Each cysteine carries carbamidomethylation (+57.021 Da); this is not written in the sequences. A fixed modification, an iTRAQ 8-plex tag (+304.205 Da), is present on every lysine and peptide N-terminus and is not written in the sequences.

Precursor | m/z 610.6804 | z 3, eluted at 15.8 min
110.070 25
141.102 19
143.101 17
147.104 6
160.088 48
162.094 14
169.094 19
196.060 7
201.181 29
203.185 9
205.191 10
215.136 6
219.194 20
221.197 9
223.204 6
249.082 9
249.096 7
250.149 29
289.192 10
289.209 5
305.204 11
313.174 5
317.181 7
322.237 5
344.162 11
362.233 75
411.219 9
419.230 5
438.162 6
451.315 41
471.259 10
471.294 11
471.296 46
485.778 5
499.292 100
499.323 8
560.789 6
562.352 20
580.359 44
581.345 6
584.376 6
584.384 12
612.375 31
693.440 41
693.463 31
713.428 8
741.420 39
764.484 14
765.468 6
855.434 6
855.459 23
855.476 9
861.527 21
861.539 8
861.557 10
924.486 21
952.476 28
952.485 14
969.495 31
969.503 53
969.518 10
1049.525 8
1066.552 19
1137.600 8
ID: GHLENNPALEK
Posterior probability: 0.99
Mods: only the fixed ones | Formula: C66[13C]14H132N22[15N]2O24 | Precursor error: -3.4 ppm | Bond coverage: 10 of 10 | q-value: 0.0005 | Measured neutral mass: 1829.019 Da
Fragment annotation:
mz,ion
451.315,y1
580.359,y2
693.440,y3
764.484,y4
861.539,y5
362.233,b1
499.292,b2
250.149,b2^2
612.375,b3
741.420,b4
855.459,b5
969.503,b6
1066.552,b7
1137.600,b8
562.352,y2-18
419.230,b5-18^2
952.476,b6-17
1049.525,b7-17
560.789,b8-17^2
471.296,a2
584.384,a3
110.070,imm H

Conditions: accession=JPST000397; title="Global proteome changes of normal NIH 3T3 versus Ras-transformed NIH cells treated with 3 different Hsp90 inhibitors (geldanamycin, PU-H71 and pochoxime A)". The sample originates from Mus musculus. An isogenic pair of normal and Ras-transformed NIH-3T3 mouse fibroblasts was used to test how three chemically different Hsp90 inhibitors (geldanamycin, PU-H71, pochoxime A) change the proteome, and whether transformed cells are more sensitive. Cells were treated at IC25 doses or with DMSO for 24 h, and the eight conditions were multiplexed with iTRAQ 8-plex in three biological experiments, each fractionated before LC-MS/MS. The sample: material: cultured fibroblast cells; time: 24 h treatment; medium: DMEM with 10% fetal bovine serum; mixed in run: normal NIH-3T3 and Ras-transformed NIH-3T3 cells treated with vehicle (DMSO), geldanamycin, PU-H71 or pochoxime A. The peptides come from proteins digested with trypsin. Instrument | TripleTOF 5600.